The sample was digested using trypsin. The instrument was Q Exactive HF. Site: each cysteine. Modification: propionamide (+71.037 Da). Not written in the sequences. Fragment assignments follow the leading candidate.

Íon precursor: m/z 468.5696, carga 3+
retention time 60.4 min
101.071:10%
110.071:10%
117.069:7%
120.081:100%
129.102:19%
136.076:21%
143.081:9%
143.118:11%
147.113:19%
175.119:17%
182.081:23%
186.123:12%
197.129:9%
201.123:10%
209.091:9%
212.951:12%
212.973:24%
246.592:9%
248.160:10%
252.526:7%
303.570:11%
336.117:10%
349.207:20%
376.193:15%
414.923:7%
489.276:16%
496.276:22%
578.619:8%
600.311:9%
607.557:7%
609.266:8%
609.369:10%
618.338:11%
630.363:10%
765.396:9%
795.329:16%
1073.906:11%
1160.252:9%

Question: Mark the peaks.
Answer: {"Imm-H": 110.071, "Imm-F": 120.081, "y1-H2O": 129.102, "y1": 147.113, "y2": 248.160, "y3": 349.207, "y4": 496.276, "b5": 609.266, "y5": 609.369, "b7": 795.329}

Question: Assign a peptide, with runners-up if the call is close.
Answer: AWHDVDALFTTK
Assignment confidence: confident

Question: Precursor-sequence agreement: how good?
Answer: The calculated m/z comes out at 468.5700, for an error of -0.8 ppm.

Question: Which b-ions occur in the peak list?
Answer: b5 and b7.